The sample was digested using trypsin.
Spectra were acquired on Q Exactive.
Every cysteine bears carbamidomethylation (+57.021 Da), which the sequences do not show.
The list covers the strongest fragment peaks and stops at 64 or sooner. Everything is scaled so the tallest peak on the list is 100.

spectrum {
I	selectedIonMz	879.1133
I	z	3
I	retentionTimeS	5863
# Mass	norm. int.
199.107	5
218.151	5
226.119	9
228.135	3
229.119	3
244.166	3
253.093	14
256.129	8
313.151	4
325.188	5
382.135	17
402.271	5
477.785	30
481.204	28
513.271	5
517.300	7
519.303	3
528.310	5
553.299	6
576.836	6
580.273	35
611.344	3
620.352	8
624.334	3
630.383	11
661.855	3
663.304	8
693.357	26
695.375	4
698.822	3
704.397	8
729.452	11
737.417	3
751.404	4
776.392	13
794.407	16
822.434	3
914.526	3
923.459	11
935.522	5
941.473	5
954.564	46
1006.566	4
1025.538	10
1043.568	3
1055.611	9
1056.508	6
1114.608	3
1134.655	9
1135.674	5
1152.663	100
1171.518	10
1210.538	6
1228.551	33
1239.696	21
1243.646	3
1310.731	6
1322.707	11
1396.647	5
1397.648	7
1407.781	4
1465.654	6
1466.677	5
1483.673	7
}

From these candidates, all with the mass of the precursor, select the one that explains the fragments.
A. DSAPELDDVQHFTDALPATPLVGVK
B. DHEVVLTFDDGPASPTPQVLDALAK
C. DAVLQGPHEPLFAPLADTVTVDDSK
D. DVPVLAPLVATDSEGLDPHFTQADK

B
The counts of b and y ions that match are 1 for A, 30 for B, 0 for C and 1 for D.

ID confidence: almost certain, 99%
Annotation: y11 = 1152.663, y9 = 954.564, b5 = 580.273, b11 = 1228.551, y9 2+ = 477.785, b4 = 481.204, b6 = 693.357, y12 = 1239.696, b3 = 382.135, b7 = 794.407, b2 = 253.093, b7-H2O = 776.392, y6 = 630.383, b8-H2O = 923.459, y7 = 729.452, b10 = 1171.518, internal PQ = 226.119, y11-H2O = 1134.655, y10 = 1055.611, internal PAS = 256.129, y14 2+ = 704.397, b12 2+ = 663.304, y12 2+ = 620.352, y5 = 517.300, b14 = 1483.673, b13 isotope = 1397.648, y13 = 1310.731, b11-H2O = 1210.538, internal PQVLD = 553.299, y11 2+ = 576.836, b14-H2O = 1465.654, b9 = 1056.508, y4 = 402.271, internal PQV = 325.188, b13 = 1396.647, internal PT = 199.107, y2 = 218.151, b8 = 941.473, y10 2+ = 528.310, y14 = 1407.781, internal GPAS = 313.151, internal QV = 228.135, y10-H2O 2+ = 519.303, b13 2+ = 698.822, internal PQVLDA = 624.334, internal EV = 229.119, y12-H2O 2+ = 611.344